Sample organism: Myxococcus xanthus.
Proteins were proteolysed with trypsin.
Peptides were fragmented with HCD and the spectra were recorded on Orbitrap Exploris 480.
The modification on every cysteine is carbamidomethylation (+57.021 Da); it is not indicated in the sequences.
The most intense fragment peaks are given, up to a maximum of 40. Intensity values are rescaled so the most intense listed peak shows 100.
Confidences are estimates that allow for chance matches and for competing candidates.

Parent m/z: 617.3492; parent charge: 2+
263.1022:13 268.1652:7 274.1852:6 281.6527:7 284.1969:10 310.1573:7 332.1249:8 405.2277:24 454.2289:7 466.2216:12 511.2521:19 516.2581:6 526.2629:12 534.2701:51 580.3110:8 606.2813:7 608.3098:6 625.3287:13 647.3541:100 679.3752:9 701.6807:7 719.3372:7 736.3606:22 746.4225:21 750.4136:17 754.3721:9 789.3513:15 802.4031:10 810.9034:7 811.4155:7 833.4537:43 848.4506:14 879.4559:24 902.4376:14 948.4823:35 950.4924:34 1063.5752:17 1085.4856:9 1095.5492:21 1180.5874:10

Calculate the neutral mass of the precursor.
Using (m/z − 1.00728) × 2, the mass is 1232.684 Da.

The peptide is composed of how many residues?
Length: 11 residues.

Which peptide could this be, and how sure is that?
AVLAEAVEYLR
Match confidence: strong

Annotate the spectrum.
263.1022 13 ?
268.1652 7 ?
274.1852 6 ?
281.6527 7 ?
284.1969 10 b3
310.1573 7 ?
332.1249 8 ?
405.2277 24 ?
454.2289 7 ?
466.2216 12 ?
511.2521 19 ?
516.2581 6 ?
526.2629 12 ?
534.2701 51 ?
580.3110 8 y4
606.2813 7 ?
608.3098 6 ?
625.3287 13 ?
647.3541 100 ?
679.3752 9 y5
701.6807 7 ?
719.3372 7 ?
736.3606 22 ?
746.4225 21 ?
750.4136 17 y6
754.3721 9 ?
789.3513 15 ?
802.4031 10 ?
810.9034 7 ?
811.4155 7 ?
833.4537 43 ?
848.4506 14 ?
879.4559 24 y7
902.4376 14 ?
948.4823 35 ?
950.4924 34 y8
1063.5752 17 y9
1085.4856 9 ?
1095.5492 21 ?
1180.5874 10 ?
Looks chimeric with: EVKDGPQFDSVLEMVR/3 at m/z 616.98, with y2 274.1852, y3 405.2277, y4 534.2701, y5 647.3541, y6 746.4225, b7 754.3721, y7 833.4537, y8 948.4823, y9 1095.5492